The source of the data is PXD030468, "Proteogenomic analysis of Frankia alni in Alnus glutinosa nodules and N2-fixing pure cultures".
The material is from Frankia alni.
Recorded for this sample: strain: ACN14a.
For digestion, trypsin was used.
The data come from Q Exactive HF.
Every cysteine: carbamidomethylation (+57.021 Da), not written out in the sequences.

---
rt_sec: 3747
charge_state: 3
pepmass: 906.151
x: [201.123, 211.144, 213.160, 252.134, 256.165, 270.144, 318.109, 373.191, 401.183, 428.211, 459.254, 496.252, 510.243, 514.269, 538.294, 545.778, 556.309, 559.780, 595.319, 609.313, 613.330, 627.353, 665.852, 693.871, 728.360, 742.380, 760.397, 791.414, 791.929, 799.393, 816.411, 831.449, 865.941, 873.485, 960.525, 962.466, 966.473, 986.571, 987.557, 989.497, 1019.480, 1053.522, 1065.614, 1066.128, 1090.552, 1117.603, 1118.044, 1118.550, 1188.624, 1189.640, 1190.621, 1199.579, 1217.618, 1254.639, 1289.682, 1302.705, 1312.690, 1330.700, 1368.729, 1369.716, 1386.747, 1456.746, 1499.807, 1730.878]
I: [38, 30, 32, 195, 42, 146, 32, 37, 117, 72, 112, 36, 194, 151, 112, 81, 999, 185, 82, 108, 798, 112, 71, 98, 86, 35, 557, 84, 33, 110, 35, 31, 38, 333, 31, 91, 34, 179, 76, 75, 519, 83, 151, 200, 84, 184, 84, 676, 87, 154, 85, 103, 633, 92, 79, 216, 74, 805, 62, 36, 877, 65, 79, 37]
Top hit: ERELAEAYGVVIPTAMLLFGPPGTGK - 99%
PTMs: none; Elemental formula: C124H198N30O36S; Calculated monoisotopic mass: 2715.4306 Da; Matched intensity: 85%; Source protein: AAA family Cell division control ATPase (Partial match) (FRAAL5516, Q0REG1); Residues: 188-213; Taxon: Frankia alni; Neutral mass: 2715.431 Da; Stretches of unproven order: E1-E6, T14-A15, P22-K26
Ion assignments: 211.144 is int. IP | 213.160 is int. VI | 252.134 is int. GPP | 256.165 is int. GVV | 270.144 is y6-NH3++ | 401.183 is int. PTAM | 459.254 is y5 | 510.243 is b9++ | 514.269 is int. PTAML | 538.294 is y6-H2O | 556.309 is y6 | 559.780 is b10++ | 595.319 is y7-H2O | 609.313 is b11++ | 613.330 is y7 | 627.353 is int. PTAMLL | 665.852 is b12++ | 693.871 is y14++ | 728.360 is b6 | 742.380 is y8-H2O | 760.397 is y8 | 791.414 is b15-H2O++ | 799.393 is b7 | 865.941 is b16++ | 873.485 is y9 | 962.466 is b8 | 986.571 is y10 | 1019.480 is b9 | 1090.552 is a10 | 1117.603 is y11 | 1118.550 is b10 | 1217.618 is b11 | 1289.682 is y13 | 1302.705 is a12 | 1312.690 is b12-H2O | 1330.700 is b12 | 1368.729 is y14-H2O | 1369.716 is y14-NH3 | 1386.747 is y14 | 1499.807 is y15 | 1730.878 is b16